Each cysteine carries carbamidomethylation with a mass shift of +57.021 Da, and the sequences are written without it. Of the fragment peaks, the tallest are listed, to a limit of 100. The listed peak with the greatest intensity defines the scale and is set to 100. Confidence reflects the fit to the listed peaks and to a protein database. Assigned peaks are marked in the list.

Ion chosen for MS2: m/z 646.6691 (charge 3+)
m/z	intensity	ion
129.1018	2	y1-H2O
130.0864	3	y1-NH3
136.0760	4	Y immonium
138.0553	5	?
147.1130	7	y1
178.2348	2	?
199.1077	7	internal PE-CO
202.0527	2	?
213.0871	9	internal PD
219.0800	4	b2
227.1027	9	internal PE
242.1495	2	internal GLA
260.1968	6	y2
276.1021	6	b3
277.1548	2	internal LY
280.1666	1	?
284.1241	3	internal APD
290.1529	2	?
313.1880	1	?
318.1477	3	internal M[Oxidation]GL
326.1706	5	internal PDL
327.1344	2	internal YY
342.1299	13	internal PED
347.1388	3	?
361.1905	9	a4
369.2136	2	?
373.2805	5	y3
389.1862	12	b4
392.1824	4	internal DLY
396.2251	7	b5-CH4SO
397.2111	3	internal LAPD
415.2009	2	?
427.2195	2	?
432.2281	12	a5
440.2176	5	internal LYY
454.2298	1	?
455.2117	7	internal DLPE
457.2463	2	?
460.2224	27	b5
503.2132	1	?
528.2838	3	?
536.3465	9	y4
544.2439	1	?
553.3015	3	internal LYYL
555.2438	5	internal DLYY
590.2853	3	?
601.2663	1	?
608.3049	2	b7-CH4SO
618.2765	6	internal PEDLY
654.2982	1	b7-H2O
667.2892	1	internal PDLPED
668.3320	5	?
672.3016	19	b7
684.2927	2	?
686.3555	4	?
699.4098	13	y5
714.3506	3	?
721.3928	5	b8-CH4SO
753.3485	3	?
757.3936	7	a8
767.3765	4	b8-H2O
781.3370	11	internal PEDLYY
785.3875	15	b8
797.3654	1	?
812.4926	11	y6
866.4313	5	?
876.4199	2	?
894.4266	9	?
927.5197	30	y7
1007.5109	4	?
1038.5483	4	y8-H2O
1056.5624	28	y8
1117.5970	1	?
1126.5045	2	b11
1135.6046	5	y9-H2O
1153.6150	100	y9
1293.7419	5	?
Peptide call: AM[Oxidation]GLAPDLPEDLYYLIK, almost certain
Molecular formula: C90H140N18O27S; Calculated mass: 1936.9856 Da; Precursor mass error: -0.1 ppm; Share of listed intensity explained: 85%; Bond coverage: 14 of 16; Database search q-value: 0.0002; From protein: Small ribosomal subunit protein uS15 (RpS13, Q962R6)

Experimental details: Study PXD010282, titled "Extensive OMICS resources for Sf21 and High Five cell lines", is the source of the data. Species in the dataset: Spodoptera frugiperda and Trichoplusia ni. Sample details: strain: High Five; material: cells; extract: tryptic peptides, high pH reversed-phase prefractionated; method: MaxQuant Andromeda peak list, HCD FTMS. Proteins were cut into peptides with trypsin. Fragments with a clear isotope pattern were recalculated as singly charged ions.